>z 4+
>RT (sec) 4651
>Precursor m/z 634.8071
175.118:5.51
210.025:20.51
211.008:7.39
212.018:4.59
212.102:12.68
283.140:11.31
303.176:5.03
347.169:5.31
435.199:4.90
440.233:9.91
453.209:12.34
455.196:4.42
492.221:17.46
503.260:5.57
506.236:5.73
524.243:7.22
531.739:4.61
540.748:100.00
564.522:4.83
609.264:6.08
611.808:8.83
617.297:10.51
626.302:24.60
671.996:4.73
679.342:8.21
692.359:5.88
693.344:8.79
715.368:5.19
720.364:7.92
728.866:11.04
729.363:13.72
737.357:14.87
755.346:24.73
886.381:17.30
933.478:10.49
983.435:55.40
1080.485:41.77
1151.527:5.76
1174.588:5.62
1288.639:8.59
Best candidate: APGGPGSPVKGPGYYAPPMEGEHQR (secure)
Mods: none; Monoisotopic mass: 2535.1965 Da; Error: +1.1 ppm; Explained intensity: 77%; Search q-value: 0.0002; Observed mass: 2535.199 Da; Residues whose order the peaks leave open: A1-G4, P5-S7, P8-V9, K10-Y14, G21-E22
Peaks accounted for: 175.118 is y1, 303.176 is y2, 440.233 is y3, 626.302 is y5, 755.346 is y6, 886.381 is y7, 983.435 is y8, 492.221 is y8++, 1080.485 is y9, 540.748 is y9++, 1151.527 is y10, 283.140 is b4, 524.243 is b7, 720.364 is b9, 611.808 is b14++, 693.344 is b15++, 728.866 is b16++, 609.264 is y5-NH3, 531.739 is y9-H2O++, 506.236 is b7-H2O, 212.102 is internal-PGG, 453.209 is internal-PGGPGS, 455.196 is internal-PPME, 729.363 is b16++ 13C

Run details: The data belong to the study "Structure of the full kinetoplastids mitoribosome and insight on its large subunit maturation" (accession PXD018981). Species in the dataset: Leishmania tarentolae and Trypanosoma cruzi cruzi. Proteins precipitated in cold ammonium acetate/methanol, digested with trypsin, analysed by nanoLC-MS/MS on a Q Exactive Plus with EASY-nanoLC 1000, label-free. The protein sample was treated with trypsin for digestion.